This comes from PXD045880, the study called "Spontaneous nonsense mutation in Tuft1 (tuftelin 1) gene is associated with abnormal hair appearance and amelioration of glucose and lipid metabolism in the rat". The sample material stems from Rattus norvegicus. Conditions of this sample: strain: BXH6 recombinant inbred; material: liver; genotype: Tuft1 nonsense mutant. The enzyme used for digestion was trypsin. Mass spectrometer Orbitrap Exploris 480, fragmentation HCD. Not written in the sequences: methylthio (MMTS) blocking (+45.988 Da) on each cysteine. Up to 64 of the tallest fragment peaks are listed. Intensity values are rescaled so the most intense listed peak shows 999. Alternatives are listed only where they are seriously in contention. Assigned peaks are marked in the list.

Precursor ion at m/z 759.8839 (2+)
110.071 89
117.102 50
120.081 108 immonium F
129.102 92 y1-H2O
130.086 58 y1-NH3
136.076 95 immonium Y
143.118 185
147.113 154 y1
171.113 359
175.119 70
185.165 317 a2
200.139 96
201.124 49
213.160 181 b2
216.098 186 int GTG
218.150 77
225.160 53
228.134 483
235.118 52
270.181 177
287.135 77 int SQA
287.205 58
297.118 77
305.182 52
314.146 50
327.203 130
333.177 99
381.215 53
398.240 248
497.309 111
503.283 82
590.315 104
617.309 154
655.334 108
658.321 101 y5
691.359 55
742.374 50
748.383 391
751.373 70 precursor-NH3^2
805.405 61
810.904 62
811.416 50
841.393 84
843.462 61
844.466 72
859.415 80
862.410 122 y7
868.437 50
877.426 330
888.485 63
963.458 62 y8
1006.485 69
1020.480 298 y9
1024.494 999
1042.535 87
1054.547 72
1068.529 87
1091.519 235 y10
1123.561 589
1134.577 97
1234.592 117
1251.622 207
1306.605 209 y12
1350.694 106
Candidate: LVSQAGTGFSFNYK
Chance of being right: 0.99
Mods: none | Chemical formula: C70H103N17O21 | Calculated monoisotopic mass: 1517.7514 Da | Error: +1.2 ppm | Share of listed intensity explained: 26% | From protein: Large ribosomal subunit protein bL33m (Mrpl33, A6HA41) | Residues: 20-33 | Protein's organism: Rattus norvegicus | Order not shown by the fragments: L1-V2, S3-Q4, G8-F9, S10-Y13